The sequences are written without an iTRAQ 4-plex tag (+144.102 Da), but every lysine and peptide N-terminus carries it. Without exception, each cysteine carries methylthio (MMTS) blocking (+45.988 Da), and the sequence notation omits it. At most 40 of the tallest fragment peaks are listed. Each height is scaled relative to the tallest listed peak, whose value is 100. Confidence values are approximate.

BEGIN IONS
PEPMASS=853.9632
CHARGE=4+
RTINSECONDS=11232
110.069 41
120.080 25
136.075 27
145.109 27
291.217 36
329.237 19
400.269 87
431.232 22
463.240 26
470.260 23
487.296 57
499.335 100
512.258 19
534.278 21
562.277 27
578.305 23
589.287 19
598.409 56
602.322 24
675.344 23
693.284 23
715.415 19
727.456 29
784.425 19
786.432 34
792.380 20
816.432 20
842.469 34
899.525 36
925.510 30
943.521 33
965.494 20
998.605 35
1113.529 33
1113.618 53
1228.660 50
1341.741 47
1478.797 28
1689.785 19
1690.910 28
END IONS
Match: IAAVVEDTLGELQPAAPDHLDDVLAIDQLAR
Confidence: confident
Lower-ranked matches: n/a
Mods: only the fixed ones
Elemental formula: C147[13C]3H246N39[15N]O50
Precursor mass error: +6.7 ppm
Matched intensity: 70%
Protein match: 1-deoxy-D-xylulose 5-phosphate reductoisomerase (dxr, B5EQQ4)
Location: 346-376
Measured neutral mass: 3411.824 Da
Assigned peaks:
m/z 110.069: imm(H)
m/z 145.109: tag ion
m/z 400.269: b3
m/z 470.260: int(IDQL)
m/z 487.296: y4
m/z 499.335: b4
m/z 598.409: b5
m/z 602.322: y5
m/z 693.284: int(PDHLDD)
m/z 715.415: y6
m/z 727.456: b6
m/z 786.432: y7
m/z 842.469: b7
m/z 899.525: y8
m/z 925.510: b8-H2O
m/z 943.521: b8
m/z 965.494: y18^2
m/z 998.605: y9
m/z 1113.618: b10
m/z 1228.660: y11
m/z 1341.741: y12
m/z 1478.797: y13
m/z 1690.910: y15

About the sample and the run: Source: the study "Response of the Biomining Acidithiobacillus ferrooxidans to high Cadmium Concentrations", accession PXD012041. The sample material stems from Acidithiobacillus ferrooxidans ATCC 53993. Conditions of this sample: strain: ATCC 53993; material: cells; itraq mix: control (114), adapted to 100 mM CdSO4 (115), 60 min shock in 75 mM CdSO4 (116). The digest was prepared with trypsin. The mass spectrometer used for acquisition was TripleTOF 5600.